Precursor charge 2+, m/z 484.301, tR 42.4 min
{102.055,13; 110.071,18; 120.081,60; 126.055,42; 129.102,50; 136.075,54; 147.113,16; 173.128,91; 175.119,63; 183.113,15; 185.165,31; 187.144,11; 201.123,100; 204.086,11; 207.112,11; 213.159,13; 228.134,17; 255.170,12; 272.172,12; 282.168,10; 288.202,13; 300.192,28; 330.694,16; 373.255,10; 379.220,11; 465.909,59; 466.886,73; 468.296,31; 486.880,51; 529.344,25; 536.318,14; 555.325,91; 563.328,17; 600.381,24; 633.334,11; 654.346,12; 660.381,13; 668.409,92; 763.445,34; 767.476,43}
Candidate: SLVISPPVR
Confidence in the match: 99%
Modified residues: none; Calculated monoisotopic mass: 966.5862 Da; Intensity explained: 45%; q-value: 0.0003; Neutral mass: 966.587 Da; Order not fixed by the main ion series: S1-L2, P6-V8
Assigned peaks: 173.13 (a2), 175.12 (y1), 183.11 (b2-H2O), 185.17 (internal LV-CO), 201.12 (b2), 213.16 (internal LV), 300.19 (b3), 468.30 (y4), 555.33 (y5), 668.41 (y6), 767.48 (y7)

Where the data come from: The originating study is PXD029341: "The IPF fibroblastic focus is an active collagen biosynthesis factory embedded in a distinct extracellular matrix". Organism: Homo sapiens. Recorded for this sample: material: lung tissue, laser capture microdissected; clinical group: non-fibrotic control. Digestion: trypsin. Data were collected with HCD fragmentation on Q Exactive HF.